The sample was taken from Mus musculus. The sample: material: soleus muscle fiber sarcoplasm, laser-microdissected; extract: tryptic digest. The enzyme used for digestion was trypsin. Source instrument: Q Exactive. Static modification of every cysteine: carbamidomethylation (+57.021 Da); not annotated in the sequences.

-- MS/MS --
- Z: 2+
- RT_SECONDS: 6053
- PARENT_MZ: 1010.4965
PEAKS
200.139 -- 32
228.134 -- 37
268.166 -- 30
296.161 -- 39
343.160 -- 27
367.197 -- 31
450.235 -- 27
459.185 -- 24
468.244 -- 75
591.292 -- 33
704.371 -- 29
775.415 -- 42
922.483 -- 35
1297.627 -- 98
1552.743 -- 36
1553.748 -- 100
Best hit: (-17.03)-QALATPSAPYDFALLNCGK
Probability correct: 90%
Calculated mass: 2018.9772 Da
Intensity explained: 78%
Cleavages seen: 8 of 18
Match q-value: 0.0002
Species: Mus musculus
Residues whose order the peaks leave open: Q1-L3, P6-A8, P9-D11, L15-K19
Peak assignments:
200.139	internal LN-CO
228.134	internal LN
268.166	a3+
296.161	b3+
367.197	b4+
450.235	b5-H2O+
468.244	b5+
591.292	y5+
704.371	y6+
775.415	y7+
922.483	y8+
1297.627	y11+
1552.743	y14+